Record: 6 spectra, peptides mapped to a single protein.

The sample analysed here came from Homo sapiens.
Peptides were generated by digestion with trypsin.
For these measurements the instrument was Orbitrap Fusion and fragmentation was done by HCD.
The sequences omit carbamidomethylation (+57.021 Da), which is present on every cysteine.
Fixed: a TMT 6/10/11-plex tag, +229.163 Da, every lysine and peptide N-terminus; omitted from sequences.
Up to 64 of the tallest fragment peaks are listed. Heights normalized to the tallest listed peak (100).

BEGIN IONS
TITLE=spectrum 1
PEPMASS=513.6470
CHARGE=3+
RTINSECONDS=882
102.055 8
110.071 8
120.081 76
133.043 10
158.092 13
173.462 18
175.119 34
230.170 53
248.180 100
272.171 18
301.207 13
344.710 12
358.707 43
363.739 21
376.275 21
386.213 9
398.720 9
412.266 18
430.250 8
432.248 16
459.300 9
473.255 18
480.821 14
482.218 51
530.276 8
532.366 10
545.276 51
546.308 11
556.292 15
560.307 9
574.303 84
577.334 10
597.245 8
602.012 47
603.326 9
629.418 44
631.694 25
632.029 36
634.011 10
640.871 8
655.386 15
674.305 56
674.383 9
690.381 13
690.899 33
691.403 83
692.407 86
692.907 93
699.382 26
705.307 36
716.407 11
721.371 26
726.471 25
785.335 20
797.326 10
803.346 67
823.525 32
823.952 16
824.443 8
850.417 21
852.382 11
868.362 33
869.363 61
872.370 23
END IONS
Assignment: AMQRPPPGVK
Estimated confidence: very strong, 99%
Identified fragments: 376.275 (y1); 532.366 (y3); 629.418 (y4); 726.471 (y5); 363.739 (y5++); 823.525 (y6); 412.266 (y6++); 301.207 (b1); 432.248 (b2); 560.307 (b3); 716.407 (b4); 358.707 (b4++); 699.382 (b4-NH3); 398.720 (b5-NH3++); 230.170 (tag ion)

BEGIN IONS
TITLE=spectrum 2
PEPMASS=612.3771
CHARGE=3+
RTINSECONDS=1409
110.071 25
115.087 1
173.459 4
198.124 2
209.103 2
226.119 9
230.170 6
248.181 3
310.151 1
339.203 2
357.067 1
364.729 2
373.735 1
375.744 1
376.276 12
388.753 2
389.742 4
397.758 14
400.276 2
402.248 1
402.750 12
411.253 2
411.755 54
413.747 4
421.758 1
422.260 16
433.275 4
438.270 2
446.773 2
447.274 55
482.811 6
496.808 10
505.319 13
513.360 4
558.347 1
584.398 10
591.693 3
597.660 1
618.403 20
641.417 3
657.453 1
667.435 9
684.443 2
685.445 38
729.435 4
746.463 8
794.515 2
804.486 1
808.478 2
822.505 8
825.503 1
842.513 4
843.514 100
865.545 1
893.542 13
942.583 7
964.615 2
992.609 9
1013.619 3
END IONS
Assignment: GILATHAVPQLEK
Estimated confidence: very strong, 99%
Identified fragments: 376.276 (y1); 505.319 (y2); 618.403 (y3); 746.463 (y4); 373.735 (y4++); 843.514 (y5); 422.260 (y5++); 942.583 (y6); 1013.619 (y7); 400.276 (b2); 513.360 (b3); 584.398 (b4); 685.445 (b5); 822.505 (b6); 411.755 (b6++); 893.542 (b7); 447.274 (b7++); 992.609 (b8); 496.808 (b8++); 729.435 (y4-NH3); 364.729 (y4-H2O++); 825.503 (y5-H2O); 413.747 (y5-NH3++); 667.435 (b5-H2O); 804.486 (b6-H2O); 402.750 (b6-H2O++); 438.270 (b7-H2O++); 657.453 (a5); 865.545 (a7); 964.615 (a8); 198.124 (int PQ-CO); 209.103 (int HA); 226.119 (int PQ); 310.151 (int ATH); 339.203 (int PQL); 110.071 (imm H); 230.170 (tag ion)

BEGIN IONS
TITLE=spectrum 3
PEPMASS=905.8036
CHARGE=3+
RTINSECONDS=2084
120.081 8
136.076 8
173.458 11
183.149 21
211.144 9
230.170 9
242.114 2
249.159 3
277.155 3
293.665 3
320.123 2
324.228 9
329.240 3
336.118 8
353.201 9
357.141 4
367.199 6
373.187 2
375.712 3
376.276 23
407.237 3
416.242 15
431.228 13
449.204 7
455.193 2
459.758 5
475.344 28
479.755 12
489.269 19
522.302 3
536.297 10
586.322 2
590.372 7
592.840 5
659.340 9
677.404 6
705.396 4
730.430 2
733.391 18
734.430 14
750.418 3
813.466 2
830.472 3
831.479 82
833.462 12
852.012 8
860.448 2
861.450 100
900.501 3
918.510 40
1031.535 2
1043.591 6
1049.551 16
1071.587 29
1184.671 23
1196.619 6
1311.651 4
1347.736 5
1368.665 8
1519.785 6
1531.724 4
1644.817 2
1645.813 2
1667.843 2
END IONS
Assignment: VCPFQPILYGDFMSPGSDVK
Estimated confidence: very strong, 99%
Identified fragments: 376.276 (y1); 475.344 (y2); 590.372 (y3); 677.404 (y4); 734.430 (y5); 831.479 (y6); 416.242 (y6++); 918.510 (y7); 459.758 (y7++); 1049.551 (y8); 1196.619 (y9); 1311.651 (y10); 1368.665 (y11); 1531.724 (y12); 1644.817 (y13); 329.240 (b1); 489.269 (b2); 586.322 (b3); 733.391 (b4); 861.450 (b5); 1071.587 (b7); 1184.671 (b8); 1347.736 (b9); 1519.785 (b11); 813.466 (y6-H2O); 407.237 (y6-H2O++); 900.501 (y7-H2O); 1031.535 (y8-H2O); 705.396 (a4); 1043.591 (a7); 183.149 (int PI-CO); 211.144 (int PI); 242.114 (int SPG); 249.159 (int LY-CO); 277.155 (int LY); 320.123 (int GDF); 324.228 (int PIL); 336.118 (int YGD); 357.141 (int PGSD); 373.187 (int PFQ); 449.204 (int LYGD); 659.340 (int PILYGD); 120.081 (imm F); 136.076 (imm Y); 230.170 (tag ion); 1645.813 (y13 isotope)

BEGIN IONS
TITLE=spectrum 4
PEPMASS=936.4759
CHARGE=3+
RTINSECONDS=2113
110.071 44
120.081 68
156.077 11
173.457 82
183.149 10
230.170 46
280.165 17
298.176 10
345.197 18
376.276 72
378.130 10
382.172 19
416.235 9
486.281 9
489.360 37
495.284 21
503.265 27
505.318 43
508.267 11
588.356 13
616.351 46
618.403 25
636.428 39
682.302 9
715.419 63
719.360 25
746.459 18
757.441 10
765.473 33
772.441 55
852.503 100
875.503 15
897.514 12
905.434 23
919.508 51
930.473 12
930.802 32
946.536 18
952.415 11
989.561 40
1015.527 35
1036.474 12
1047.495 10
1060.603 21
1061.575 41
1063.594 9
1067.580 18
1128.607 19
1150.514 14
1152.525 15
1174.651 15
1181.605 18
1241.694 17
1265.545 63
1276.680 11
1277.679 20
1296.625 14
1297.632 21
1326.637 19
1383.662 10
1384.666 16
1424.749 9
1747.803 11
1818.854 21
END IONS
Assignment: WSESWMNDPLSAIDAEQLEK
Estimated confidence: strong, 90%
Identified fragments: 376.276 (y1); 505.318 (y2); 618.403 (y3); 746.459 (y4); 875.503 (y5); 946.536 (y6); 1061.575 (y7); 1174.651 (y8); 719.360 (b4); 905.434 (b5); 1036.474 (b6); 1150.514 (b7); 1265.545 (b8); 930.473 (precursor-H2O+++); 930.802 (precursor-NH3+++); 280.165 (int PLS-H2O); 298.176 (int PLS); 230.170 (tag ion)
Likely also present: DASIVGFFDDSFSEAHSEFLK [z=3] - 416.235 (b2); 489.360 (y2); 503.265 (b3); 616.351 (b4); 636.428 (y3); 715.419 (b5); 765.473 (y4); 772.441 (b6); 852.503 (y5); 919.508 (b7); 989.561 (y6); 1060.603 (y7); 1181.605 (b9); 1276.680 (y9); 1296.625 (b10); 1383.662 (b11)

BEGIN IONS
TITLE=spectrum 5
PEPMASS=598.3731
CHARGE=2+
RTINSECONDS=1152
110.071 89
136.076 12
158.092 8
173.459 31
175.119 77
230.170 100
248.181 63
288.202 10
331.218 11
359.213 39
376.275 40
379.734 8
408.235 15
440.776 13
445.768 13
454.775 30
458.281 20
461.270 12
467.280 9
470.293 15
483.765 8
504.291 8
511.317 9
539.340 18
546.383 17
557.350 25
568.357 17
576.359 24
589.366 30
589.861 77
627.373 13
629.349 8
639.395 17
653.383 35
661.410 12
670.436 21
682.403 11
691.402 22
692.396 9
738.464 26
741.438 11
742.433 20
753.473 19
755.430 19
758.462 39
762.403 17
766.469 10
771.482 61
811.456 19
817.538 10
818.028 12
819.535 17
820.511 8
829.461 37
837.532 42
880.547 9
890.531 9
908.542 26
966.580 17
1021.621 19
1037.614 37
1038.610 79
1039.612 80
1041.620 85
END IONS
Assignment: EVVLTHLR
Estimated confidence: very strong, 99%
Identified fragments: 175.119 (y1); 288.202 (y2); 639.395 (y5); 738.464 (y6); 837.532 (y7); 359.213 (b1); 458.281 (b2); 557.350 (b3); 670.436 (b4); 771.482 (b5); 908.542 (b6); 454.775 (b6++); 1021.621 (b7); 511.317 (b7++); 158.092 (y1-NH3); 408.235 (y3-NH3); 820.511 (y7-NH3); 539.340 (b3-H2O); 753.473 (b5-H2O); 890.531 (b6-H2O); 445.768 (b6-H2O++); 331.218 (a1); 880.547 (a6); 589.366 (precursor-H2O++); 589.861 (precursor-NH3++); 110.071 (imm H); 230.170 (tag ion)

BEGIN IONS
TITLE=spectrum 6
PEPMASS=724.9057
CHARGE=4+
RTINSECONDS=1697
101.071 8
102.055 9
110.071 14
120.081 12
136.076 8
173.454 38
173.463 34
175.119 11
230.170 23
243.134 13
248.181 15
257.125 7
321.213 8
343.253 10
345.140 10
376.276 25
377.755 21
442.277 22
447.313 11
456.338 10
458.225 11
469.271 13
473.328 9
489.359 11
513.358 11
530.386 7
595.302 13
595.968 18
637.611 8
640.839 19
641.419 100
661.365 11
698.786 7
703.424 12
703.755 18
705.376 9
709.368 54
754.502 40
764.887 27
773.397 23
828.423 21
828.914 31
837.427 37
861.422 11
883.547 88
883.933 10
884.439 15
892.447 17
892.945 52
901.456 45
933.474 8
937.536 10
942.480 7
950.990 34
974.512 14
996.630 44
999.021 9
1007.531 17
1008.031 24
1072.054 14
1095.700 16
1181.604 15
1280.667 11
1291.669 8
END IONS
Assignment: ILGQIELVQQQHVEDEEKFR
Estimated confidence: very strong, 99%
Identified fragments: 175.119 (y1); 937.536 (y5); 469.271 (y5++); 1181.604 (y7); 1280.667 (y8); 640.839 (y8++); 709.368 (y9++); 773.397 (y10++); 837.427 (y11++); 901.456 (y12++); 950.990 (y13++); 1007.531 (y14++); 1072.054 (y15++); 343.253 (b1); 456.338 (b2); 513.358 (b3); 641.419 (b4); 754.502 (b5); 883.547 (b6); 996.630 (b7); 1095.700 (b8); 764.887 (y10-NH3++); 828.423 (y11-H2O++); 828.914 (y11-NH3++); 892.447 (y12-H2O++); 892.945 (y12-NH3++); 942.480 (y13-NH3++); 999.021 (y14-NH3++); 243.134 (int IE); 257.125 (int QQ); 101.071 (imm Q); 102.055 (imm E); 110.071 (imm H); 120.081 (imm F); 230.170 (tag ion); 1008.031 (y14++ isotope)

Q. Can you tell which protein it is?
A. Dynein axonemal heavy chain 1 (DNAH1, Q9P2D7).